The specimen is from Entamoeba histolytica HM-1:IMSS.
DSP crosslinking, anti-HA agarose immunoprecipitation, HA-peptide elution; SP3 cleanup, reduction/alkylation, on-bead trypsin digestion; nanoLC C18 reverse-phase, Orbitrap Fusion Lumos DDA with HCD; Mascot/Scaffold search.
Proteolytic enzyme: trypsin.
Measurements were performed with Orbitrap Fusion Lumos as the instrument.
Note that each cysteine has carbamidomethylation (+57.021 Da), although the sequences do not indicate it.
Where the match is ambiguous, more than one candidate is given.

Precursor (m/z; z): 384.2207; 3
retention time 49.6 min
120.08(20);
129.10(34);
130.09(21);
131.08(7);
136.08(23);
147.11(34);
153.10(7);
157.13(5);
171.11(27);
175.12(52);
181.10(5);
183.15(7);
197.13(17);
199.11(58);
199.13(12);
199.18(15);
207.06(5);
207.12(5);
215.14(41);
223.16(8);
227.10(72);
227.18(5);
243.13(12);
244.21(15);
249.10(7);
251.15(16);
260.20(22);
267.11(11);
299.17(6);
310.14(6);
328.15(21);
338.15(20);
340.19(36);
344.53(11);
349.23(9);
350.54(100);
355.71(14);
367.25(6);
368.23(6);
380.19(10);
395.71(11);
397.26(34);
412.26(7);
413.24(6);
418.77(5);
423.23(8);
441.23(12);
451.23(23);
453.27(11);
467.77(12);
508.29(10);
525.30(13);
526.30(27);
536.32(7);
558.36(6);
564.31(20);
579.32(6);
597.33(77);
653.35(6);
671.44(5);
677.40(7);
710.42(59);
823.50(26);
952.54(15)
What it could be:
#1 TPEILAEHLK | very high, 99%
Chemical formula: C52H87N13O16 | Explained intensity: 78% | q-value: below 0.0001 | Protein: glutamine--tRNA ligase (EHI_062700, C4M1P6) | Protein positions: 221-230
Fragment matches:
147.11  y1
260.20  y2
397.26  y3
199.13  y3 2+
526.30  y4
597.33  y5
299.17  y5 2+
710.42  y6
355.71  y6 2+
823.50  y7
412.26  y7 2+
952.54  y8
525.30  y9 2+
350.54  y9 3+
199.11  b2
328.15  b3
441.23  b4
129.10  y1-H2O
130.09  y1-NH3
508.29  y4-H2O
579.32  y5-H2O
467.77  y8-H2O 2+
181.10  b2-H2O
310.14  b3-H2O
171.11  a2
413.24  a4
199.18  int. IL-CO
215.14  int. EI-CO
223.16  int. HL-CO
227.10  int. PE
227.18  int. IL
243.13  int. EI
249.10  int. EH-H2O
251.15  int. HL
267.11  int. EH
338.15  int. AEH
340.19  int. PEI
380.19  int. EHL
451.23  int. LAEH
453.27  int. PEIL
653.35  int. PEILAE